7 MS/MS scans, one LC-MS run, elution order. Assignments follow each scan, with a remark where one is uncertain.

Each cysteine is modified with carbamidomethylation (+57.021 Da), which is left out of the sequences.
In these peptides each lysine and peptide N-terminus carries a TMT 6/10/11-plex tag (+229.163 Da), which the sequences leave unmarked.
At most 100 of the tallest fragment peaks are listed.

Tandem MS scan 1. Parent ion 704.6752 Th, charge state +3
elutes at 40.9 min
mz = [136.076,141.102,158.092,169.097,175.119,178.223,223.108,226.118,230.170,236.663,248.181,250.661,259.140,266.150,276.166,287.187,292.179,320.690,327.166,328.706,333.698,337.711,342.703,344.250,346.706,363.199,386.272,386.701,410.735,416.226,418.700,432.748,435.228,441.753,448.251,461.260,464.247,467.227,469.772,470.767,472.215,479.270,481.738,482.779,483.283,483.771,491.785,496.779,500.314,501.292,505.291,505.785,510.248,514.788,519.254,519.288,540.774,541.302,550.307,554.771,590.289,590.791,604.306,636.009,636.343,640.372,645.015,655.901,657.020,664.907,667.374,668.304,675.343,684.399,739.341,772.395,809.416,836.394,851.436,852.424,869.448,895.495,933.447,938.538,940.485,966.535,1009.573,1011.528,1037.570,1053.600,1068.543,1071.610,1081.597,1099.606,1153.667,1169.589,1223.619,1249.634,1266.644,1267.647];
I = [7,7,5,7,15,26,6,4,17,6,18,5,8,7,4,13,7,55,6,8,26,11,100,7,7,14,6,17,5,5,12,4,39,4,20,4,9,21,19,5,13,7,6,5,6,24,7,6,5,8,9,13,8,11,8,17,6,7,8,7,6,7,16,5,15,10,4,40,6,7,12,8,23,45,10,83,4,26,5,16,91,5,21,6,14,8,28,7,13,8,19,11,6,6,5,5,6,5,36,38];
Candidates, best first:
* RNT[Phospho]TPTGAAPPAGM[Oxidation]TSTR | low
* RNTT[Phospho]PTGAAPPAGM[Oxidation]TSTR | low
The fragments leave the site open.
Species: Mus musculus
Ions assigned (top candidate): 175.119 y1+, 276.166 y2+, 363.199 y3+, 464.247 y4+, 668.304 y6+, 739.341 y7+, 836.394 y8+, 418.700 y8++, 933.447 y9+, 467.227 y9++, 386.272 b1+, 500.314 b2+, 250.661 b2++, 519.254 b7++, 554.771 b8++, 590.289 b9++, 158.092 y1-NH3+, 259.140 y2-NH3+, 604.306 y6-CH4SO+, 675.343 y7-CH4SO+, 772.395 y8-CH4SO+, 386.701 y8-CH4SO++, 869.448 y9-CH4SO+, 435.228 y9-CH4SO++, 940.485 y10-CH4SO+, 1011.528 y11-CH4SO+, 1068.543 y12-CH4SO+, 1169.589 y13-CH4SO+, 1266.644 y14-CH4SO+, 483.283 b2-NH3+, 292.179 b3-H3PO4++, 684.399 b4-H3PO4+, 342.703 b4-H3PO4++, 441.753 b6-H3PO4++, 481.738 b6-H2O++, 510.248 b7-H2O++, 505.785 b8-H3PO4++, 1081.597 b9-H3PO4+, 541.302 b9-H3PO4++, 226.118 int PAG, 266.150 int APP, 327.166 int PTGA, 230.170 intact tag, 590.791 b9++ 13C, 1267.647 y14-CH4SO+ 13C

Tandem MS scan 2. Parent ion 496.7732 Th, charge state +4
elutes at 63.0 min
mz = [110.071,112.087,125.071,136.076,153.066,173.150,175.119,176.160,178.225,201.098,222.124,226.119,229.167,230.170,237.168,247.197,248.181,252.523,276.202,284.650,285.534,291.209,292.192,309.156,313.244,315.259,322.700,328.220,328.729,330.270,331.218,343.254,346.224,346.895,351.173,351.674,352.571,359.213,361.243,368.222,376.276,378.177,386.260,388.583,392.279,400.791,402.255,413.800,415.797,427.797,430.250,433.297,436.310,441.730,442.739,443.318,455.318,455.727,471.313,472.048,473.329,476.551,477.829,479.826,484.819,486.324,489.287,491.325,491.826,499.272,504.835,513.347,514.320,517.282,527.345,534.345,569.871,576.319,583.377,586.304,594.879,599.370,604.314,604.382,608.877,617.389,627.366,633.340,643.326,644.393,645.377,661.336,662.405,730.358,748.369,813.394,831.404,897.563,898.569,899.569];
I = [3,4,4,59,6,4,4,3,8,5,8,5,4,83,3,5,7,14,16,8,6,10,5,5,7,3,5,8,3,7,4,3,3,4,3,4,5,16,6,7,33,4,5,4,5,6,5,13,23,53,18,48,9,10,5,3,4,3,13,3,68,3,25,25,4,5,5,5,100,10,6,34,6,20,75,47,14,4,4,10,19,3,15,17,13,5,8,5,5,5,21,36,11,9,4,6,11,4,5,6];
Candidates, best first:
* EASSGST[Phospho]PQKPK | high
Species: Mus musculus | Stretches of unproven order: none
Ions assigned: 376.276 y1+, 473.329 y2+, 237.168 y2++, 415.797 y3++, 479.826 y4++, 352.571 y5+++, 359.213 b1+, 430.250 b2+, 517.282 b3+, 604.314 b4+, 661.336 b5+, 748.369 b6+, 455.318 y2-H2O+, 471.313 y4-NH3++, 569.871 y6-H3PO4++, 499.272 b3-H2O+, 586.304 b4-H2O+, 643.326 b5-H2O+, 730.358 b6-H2O+, 831.404 b7-H3PO4+, 331.218 a1+, 402.255 a2+, 489.287 a3+, 576.319 a4+, 633.340 a5+, 583.377 int PQK, 230.170 intact tag

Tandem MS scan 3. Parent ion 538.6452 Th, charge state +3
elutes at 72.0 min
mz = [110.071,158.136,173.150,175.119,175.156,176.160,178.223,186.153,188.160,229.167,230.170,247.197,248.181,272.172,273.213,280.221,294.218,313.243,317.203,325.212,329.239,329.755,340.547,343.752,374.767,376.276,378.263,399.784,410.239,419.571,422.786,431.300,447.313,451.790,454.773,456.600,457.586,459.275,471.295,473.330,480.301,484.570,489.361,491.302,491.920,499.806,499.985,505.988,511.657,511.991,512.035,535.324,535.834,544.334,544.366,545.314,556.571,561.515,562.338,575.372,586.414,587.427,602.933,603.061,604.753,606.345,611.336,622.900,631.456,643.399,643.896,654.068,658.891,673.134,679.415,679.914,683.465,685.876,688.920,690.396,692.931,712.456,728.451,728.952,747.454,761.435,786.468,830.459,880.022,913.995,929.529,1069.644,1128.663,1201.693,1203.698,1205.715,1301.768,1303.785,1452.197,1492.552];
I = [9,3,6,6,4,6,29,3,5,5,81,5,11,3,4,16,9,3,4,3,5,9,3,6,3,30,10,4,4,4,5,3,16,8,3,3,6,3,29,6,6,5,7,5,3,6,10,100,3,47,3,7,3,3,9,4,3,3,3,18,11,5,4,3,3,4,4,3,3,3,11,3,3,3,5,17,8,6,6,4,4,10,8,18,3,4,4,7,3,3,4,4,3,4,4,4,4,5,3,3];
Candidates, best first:
* KVS[Phospho]ADGAAK | high
Species: Mus musculus | Stretches of unproven order: G6-A7
Ions assigned: 376.276 y1+, 447.313 y2+, 575.372 y4+, 690.396 y5+, 761.435 y6+, 587.427 b1+, 294.218 b1++, 343.752 b2++, 830.459 y7-H3PO4+, 929.529 y8-H3PO4+, 378.263 b3-H3PO4++, 471.295 b5-H3PO4++, 499.806 b6-H3PO4++, 1069.644 b7-H3PO4+, 535.324 b7-H3PO4++, 505.988 prec-H3PO4+++, 230.170 intact tag

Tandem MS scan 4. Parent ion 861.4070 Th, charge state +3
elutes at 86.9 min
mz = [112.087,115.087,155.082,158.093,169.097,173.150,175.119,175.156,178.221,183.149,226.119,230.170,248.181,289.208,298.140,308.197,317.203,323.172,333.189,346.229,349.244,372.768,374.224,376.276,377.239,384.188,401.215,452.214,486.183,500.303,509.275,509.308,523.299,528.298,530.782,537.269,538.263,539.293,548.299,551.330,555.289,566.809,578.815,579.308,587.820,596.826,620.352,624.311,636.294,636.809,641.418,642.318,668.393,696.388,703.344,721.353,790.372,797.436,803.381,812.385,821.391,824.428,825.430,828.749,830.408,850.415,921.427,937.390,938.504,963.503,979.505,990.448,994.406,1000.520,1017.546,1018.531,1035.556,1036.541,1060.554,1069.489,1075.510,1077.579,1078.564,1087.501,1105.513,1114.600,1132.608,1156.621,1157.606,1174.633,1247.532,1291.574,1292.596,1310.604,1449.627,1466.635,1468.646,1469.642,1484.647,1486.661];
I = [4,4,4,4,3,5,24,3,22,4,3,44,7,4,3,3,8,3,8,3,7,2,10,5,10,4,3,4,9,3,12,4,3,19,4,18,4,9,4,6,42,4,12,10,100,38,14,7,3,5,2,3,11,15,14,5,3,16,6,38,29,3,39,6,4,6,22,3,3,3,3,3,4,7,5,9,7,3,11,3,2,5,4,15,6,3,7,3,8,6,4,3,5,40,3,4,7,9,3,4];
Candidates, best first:
* SGPGPAEPGSEDPPLSRS[Phospho]PGPER | fairly high
* SGPGPAEPGSEDPPLS[Phospho]RSPGPER | very low
The fragments leave the site open.
Species: Mus musculus | Stretches of unproven order: P3-G4, P5-A6, P8-G9, S10-D12, P13-S18, P19-G20, P21-E22
Ions assigned (top candidate): 175.119 y1+, 401.215 y3+, 555.289 y5+, 636.809 y11++, 317.203 b1+, 374.224 b2+, 528.298 b4+, 696.388 b6+, 825.430 b7+, 979.505 b9+, 1310.604 b12+, 158.093 y1-NH3+, 384.188 y3-NH3+, 538.263 y5-NH3+, 624.311 y6-H3PO4+, 1077.579 y10-H3PO4+, 539.293 y10-H3PO4++, 1174.633 y11-H3PO4+, 587.820 y11-H3PO4++, 830.408 y16-H3PO4++, 1292.596 b12-H2O+, 289.208 a1+, 346.229 a2+, 500.303 a4+, 668.393 a6+, 797.436 a7+, 828.749 prec-H3PO4+++, 155.082 int GP, 169.097 int PA, 226.119 int GPA, 298.140 int PAE, 308.197 int PPL, 323.172 int PGPA, 452.214 int PGPAE, 486.183 int PGSED, 551.330 int PPLSR, 112.087 immonium R-NH3, 230.170 intact tag

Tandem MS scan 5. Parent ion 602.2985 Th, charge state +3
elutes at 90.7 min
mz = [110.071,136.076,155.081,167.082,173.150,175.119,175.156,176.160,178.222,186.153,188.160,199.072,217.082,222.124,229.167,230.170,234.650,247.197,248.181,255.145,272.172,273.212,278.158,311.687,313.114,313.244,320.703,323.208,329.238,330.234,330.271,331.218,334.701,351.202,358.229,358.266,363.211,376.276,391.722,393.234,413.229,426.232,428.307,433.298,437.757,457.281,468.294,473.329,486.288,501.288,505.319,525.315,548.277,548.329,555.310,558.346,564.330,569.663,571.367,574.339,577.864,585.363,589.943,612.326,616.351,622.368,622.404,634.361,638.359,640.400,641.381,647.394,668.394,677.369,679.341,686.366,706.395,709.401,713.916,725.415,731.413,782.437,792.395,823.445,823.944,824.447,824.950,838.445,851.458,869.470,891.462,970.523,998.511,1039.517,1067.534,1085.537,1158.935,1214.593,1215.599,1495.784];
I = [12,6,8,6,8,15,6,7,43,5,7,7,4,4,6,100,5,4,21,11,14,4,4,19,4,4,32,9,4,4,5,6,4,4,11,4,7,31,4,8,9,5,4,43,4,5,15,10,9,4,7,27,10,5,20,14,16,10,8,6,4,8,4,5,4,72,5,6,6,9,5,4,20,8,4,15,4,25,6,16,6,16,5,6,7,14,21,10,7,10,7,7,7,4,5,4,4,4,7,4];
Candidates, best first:
* QQS[Phospho]LGGSESPGPVPR | high
Species: Mus musculus | Stretches of unproven order: S3-L4, G5-S7, P12-V13
Ions assigned: 175.119 y1+, 272.172 y2+, 468.294 y4+, 234.650 y4++, 525.315 y5+, 622.368 y6+, 311.687 y6++, 709.401 y7+, 838.445 y8+, 1039.517 y11+, 358.229 b1+, 486.288 b2+, 255.145 y2-NH3+, 555.310 b3-H3PO4+, 668.394 b4-H3PO4+, 725.415 b5-H3PO4+, 782.437 b6-H3PO4+, 869.470 b7-H3PO4+, 998.511 b8-H3PO4+, 1085.537 b9-H3PO4+, 330.234 a1+, 351.202 int PGPV, 230.170 intact tag

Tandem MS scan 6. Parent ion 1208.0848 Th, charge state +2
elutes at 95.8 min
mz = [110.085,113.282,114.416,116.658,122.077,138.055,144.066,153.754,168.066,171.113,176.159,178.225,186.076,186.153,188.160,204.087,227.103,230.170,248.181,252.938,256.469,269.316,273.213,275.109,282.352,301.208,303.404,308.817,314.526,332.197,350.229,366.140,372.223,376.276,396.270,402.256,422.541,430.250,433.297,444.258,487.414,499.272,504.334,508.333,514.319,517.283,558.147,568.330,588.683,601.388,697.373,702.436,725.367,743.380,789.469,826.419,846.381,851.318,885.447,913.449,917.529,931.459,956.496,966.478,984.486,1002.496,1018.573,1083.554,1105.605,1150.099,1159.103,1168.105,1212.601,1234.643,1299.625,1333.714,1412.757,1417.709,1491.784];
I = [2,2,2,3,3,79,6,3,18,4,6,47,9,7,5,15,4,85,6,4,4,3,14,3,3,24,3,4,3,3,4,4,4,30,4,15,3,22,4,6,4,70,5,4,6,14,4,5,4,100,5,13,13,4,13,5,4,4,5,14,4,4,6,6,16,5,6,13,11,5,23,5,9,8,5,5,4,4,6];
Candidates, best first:
* AESPET[Phospho]SAVESTQSTPQK | fairly high
* AES[Phospho]PETSAVESTQSTPQK | very low
* AESPETS[Phospho]AVESTQSTPQK | very low
The fragments leave the site open.
Species: Mus musculus | Stretches of unproven order: P4-E5, S7-A8
Ions assigned (top candidate): 376.276 y1+, 504.334 y2+, 601.388 y3+, 702.436 y4+, 789.469 y5+, 917.529 y6+, 1018.573 y7+, 1105.605 y8+, 1234.643 y9+, 1333.714 y10+, 1491.784 y12+, 301.208 b1+, 430.250 b2+, 517.283 b3+, 743.380 b5+, 499.272 b3-H2O+, 725.367 b5-H2O+, 826.419 b6-H3PO4+, 913.449 b7-H3PO4+, 984.486 b8-H3PO4+, 1083.554 b9-H3PO4+, 1212.601 b10-H3PO4+, 1299.625 b11-H3PO4+, 273.213 a1+, 402.256 a2+, 1159.103 prec-H3PO4++, 171.113 int AV, 227.103 int PE, 230.170 intact tag

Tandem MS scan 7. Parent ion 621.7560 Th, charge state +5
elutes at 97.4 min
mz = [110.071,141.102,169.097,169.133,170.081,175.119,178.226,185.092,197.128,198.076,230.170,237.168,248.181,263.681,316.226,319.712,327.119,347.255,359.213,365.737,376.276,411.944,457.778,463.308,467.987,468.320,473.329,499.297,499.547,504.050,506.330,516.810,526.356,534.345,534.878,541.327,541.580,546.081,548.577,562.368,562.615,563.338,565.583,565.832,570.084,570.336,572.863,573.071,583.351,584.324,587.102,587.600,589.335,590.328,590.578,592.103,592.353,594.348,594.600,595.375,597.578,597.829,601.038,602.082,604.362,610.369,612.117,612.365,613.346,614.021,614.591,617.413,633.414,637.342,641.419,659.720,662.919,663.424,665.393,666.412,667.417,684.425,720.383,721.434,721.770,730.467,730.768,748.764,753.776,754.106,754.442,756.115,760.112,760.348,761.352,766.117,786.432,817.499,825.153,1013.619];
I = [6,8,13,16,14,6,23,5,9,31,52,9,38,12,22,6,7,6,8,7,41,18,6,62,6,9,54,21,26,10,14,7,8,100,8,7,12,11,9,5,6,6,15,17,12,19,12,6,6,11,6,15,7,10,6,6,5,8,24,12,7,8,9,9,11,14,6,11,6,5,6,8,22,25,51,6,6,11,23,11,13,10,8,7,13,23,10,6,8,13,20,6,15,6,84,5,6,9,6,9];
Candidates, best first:
* ETGEDVRKPKPS[Phospho]PVSPVASK | fairly high
Species: Mus musculus | Stretches of unproven order: T2-D5, V6-S12, P13-V14
Ions assigned: 376.276 y1+, 463.308 y2+, 534.345 y3+, 633.414 y4+, 730.467 y5+, 365.737 y5++, 817.499 y6+, 1013.619 y8+, 359.213 b1+, 761.352 b5+, 230.170 intact tag

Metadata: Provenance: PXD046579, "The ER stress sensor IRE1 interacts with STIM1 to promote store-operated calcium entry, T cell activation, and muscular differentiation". Sample species: Mus musculus. Phosphoproteomic comparison of IRE1 knockout mouse embryonic fibroblasts with knockout cells re-expressing HA-tagged IRE1, grown in 25 mM glucose medium. Biological replicates of both genotypes were TMT-labelled, pooled and analysed in a single multiplexed run after phosphopeptide enrichment. Conditions of this sample: strain: mouse embryonic fibroblasts; material: cells; medium: 25 mM glucose medium; extract: Fe-NTA phosphopeptide enrichment; mixed genotypes: IRE1 knockout and IRE1 knockout with IRE1-HA re-expression. Cleavage enzyme: trypsin. Fragmentation by HCD; spectra measured on Orbitrap Fusion Lumos.